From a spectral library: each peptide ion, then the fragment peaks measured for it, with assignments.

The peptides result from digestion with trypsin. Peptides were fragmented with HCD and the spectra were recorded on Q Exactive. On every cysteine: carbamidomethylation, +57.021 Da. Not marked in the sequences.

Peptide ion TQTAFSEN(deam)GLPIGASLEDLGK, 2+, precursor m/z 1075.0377
173.092	12	internal TA
183.149	9	internal LP-CO
195.076	16	?
204.134	22	y(2)
211.144	3	internal LP
212.103	16	b(2)-H2O
213.087	12	b(2)-NH3
230.114	82	b(2)
235.108	3	internal FS
244.166	11	?
268.165	4	internal GLP
284.124	4	?
285.132	4	?
287.135	4	?
311.135	6	?
313.150	41	b(3)-H2O
317.218	22	y(3)
320.160	11	internal TAF
331.142	4	?
331.161	32	b(3)
339.203	4	internal PIGA
346.140	3	?
349.151	3	?
369.176	4	?
384.187	42	b(4)-H2O
389.181	3	?
402.199	14	b(4)
426.235	5	internal PIGAS
432.245	17	y(4)
458.224	4	?
513.245	3	?
531.257	10	b(5)-H2O
539.319	3	internal PIGASL
549.267	10	b(5)
561.289	21	y(5)
636.297	3	b(6)
640.372	3	?
668.363	5	?
674.371	12	y(6)
686.336	4	?
729.321	3	?
761.406	29	y(7)
783.388	26	?
832.438	10	y(8)
889.464	54	y(9)
896.474	10	?
922.894	3	?
935.495	3	?
1082.587	5	?
1099.600	100	y(11)
1212.683	10	y(12)
1213.687	12	y(12)+i
1259.997	3	?
1269.701	32	y(13)
1384.734	33	y(14)
1385.733	34	y(14)+i
1498.313	3	?
1513.774	5	y(15)
1514.782	14	?
1600.810	19	y(16)
1601.812	32	y(16)+i
1747.873	11	y(17)
1748.882	17	y(17)+i
1921.973	4	?
Probability correct: 99%

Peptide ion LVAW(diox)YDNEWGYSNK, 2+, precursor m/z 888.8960
129.102	21	y(1)-H2O
130.065	6	?
130.086	4	y(1)-NH3
136.076	14	Y immonium
143.118	4	internal VA-CO
146.060	7	?
147.113	9	y(1)
159.092	10	W immonium
171.113	5	internal VA
171.149	3	?
174.055	26	?
175.086	7	?
175.119	3	?
185.165	100	a(2)
187.086	2	?
191.081	3	?
193.097	3	internal GY-CO
199.144	3	?
202.050	5	?
209.092	3	?
213.160	62	b(2)
221.092	2	internal GY
226.118	7	?
230.128	2	?
244.093	4	internal NE
244.107	2	internal WG
244.129	4	y(2)-NH3
257.092	2	?
258.123	3	?
261.155	15	y(2)
262.118	4	internal AW(diox)-CO
274.118	3	?
284.197	10	b(3)
290.113	21	internal AW(diox)
313.150	5	?
331.161	4	y(3)-NH3
348.187	30	y(3)
354.145	3	internal W(diox)Y-CO
359.118	4	internal DNE
382.139	2	internal W(diox)Y
389.181	5	internal VAW(diox)
453.176	3	internal AW(diox)Y
502.266	4	b(4)
511.251	13	y(4)
522.181	3	internal YDNE
568.208	2	?
568.272	40	y(5)
737.334	3	?
740.251	2	?
754.350	23	y(6)
765.282	3	?
811.290	3	?
865.390	2	y(7)-H2O
883.395	5	y(7)
997.440	13	y(8)
1095.438	2	y(9)-NH3
1112.465	16	y(9)
1258.499	3	y(10)-NH3
1275.527	19	y(10)
1476.574	5	y(11)-NH3
1493.596	8	y(11)
1546.626	2	y(12)-H2O
1547.615	4	y(12)-NH3
1564.633	22	y(12)
Probability correct: 90%